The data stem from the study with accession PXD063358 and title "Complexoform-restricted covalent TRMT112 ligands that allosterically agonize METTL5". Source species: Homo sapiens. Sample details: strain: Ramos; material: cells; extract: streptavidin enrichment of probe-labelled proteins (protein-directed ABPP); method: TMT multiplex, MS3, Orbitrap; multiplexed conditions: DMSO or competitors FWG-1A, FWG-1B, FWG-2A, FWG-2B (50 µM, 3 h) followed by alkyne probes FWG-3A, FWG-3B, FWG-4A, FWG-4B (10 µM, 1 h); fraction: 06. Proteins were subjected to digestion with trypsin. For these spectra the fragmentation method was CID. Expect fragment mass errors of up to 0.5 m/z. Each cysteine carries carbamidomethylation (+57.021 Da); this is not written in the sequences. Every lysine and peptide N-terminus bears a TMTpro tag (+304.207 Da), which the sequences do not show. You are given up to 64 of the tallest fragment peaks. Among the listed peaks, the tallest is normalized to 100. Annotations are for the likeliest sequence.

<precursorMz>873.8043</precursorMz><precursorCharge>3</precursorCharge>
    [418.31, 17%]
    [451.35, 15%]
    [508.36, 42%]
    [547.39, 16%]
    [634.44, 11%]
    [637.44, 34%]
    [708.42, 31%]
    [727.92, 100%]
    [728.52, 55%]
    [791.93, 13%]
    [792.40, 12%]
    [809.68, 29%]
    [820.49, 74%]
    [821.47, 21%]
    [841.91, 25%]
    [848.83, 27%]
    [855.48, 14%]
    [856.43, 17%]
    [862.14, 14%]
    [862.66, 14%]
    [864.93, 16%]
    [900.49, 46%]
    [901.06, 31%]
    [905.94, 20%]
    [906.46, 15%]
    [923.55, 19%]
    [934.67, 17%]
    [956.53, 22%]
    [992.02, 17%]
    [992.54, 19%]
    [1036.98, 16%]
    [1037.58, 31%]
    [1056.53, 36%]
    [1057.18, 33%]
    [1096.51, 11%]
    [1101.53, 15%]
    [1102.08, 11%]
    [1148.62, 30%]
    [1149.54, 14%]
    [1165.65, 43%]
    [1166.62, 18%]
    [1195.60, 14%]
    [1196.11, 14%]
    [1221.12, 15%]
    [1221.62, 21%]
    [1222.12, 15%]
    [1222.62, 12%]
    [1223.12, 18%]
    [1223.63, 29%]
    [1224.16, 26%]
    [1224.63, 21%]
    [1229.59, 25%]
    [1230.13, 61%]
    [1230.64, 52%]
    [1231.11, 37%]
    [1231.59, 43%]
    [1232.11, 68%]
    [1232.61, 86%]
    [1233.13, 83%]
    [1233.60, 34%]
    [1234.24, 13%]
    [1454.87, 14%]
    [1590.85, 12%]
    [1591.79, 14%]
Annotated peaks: 451.35 -> y1 +K, 508.36 -> y2 +G, 637.44 -> y3 +E, 708.42 -> y4 +A, 923.55 -> y6 +NT, 1037.58 -> y7 +N, 1165.65 -> y8 +Q, 900.49 -> y11 2+ +KSD, 1036.98 -> y14 2+ +SAD, 1101.53 -> y15 2+ +E, 418.31 -> b1 +L, 547.39 -> b2 +E, 634.44 -> b3 +S, 820.49 -> b5 +AD, 1454.87 -> b8 +KSD, 727.92 -> b8 2+, 791.93 -> b9 2+ +Q, 905.94 -> b11 2+ +NN, 956.53 -> b12 2+ +T, 992.02 -> b13 2+ +A, 1056.53 -> b14 2+ +E, 1148.62 -> y8-NH3, 821.47 -> b5 13C, 1149.54 -> y8-NH3 13C, 1166.62 -> y8 13C
Candidates:
* LESADKSDQNNTAEGK (high, 99%)
Mods: only the fixed ones
Formula: C91[13C]21H186N24[15N]6O40
Explained intensity: 40%
Backbone bonds with an ion: 12 of 15
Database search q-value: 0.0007
Protein: THUMP domain-containing protein 1 (THUMPD1, Q9NXG2)
Location: 289-304
Taxon: Homo sapiens
Residues whose order the peaks leave open: A4-D5, K6-D8